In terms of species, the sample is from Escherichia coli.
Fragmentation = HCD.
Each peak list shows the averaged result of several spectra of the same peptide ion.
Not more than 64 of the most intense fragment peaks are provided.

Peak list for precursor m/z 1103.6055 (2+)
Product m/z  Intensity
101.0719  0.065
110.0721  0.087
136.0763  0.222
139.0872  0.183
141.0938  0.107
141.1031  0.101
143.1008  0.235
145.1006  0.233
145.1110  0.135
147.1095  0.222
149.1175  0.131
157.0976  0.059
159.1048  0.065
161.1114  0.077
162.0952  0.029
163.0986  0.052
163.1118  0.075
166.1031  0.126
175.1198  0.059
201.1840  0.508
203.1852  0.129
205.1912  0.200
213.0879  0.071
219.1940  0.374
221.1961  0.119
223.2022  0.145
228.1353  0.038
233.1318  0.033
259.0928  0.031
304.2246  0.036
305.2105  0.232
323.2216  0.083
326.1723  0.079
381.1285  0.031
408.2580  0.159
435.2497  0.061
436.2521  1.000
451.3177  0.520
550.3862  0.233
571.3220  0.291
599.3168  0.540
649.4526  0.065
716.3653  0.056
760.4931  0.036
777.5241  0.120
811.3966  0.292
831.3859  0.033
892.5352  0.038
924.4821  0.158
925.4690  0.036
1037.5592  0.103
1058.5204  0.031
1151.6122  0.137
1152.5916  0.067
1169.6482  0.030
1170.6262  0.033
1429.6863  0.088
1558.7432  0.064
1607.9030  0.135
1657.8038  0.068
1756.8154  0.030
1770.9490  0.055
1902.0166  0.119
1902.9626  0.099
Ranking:
1. (itraq8)-MYPDILNYDQVVK(itraq8): 99%
Modifications: an iTRAQ 8-plex tag on the N-terminus and an iTRAQ 8-plex tag on K13; Theoretical neutral mass: 2205.1965 Da; Intensity explained: 53%; Bonds covered: 11 of 12; Order taken from the database: P3-D4
Peaks accounted for: 101.0719 = imm. Q, 136.0763 = imm. Y, 213.0879 = internal-PD, 228.1353 = internal-LN, 305.2105 = cleaved tag, 326.1723 = internal-PDI, 408.2580 = a1, 436.2521 = b1, 451.3177 = y1, 550.3862 = y2, 571.3220 = a2, 599.3168 = b2, 649.4526 = y3, 716.3653 = internal-PDILNY, 760.4931 = y4-17, 777.5241 = y4, 811.3966 = b4, 892.5352 = y5, 924.4821 = b5, 1037.5592 = b6, 1151.6122 = b7, 1169.6482 = y7, 1429.6863 = b9, 1607.9030 = y11, 1770.9490 = y12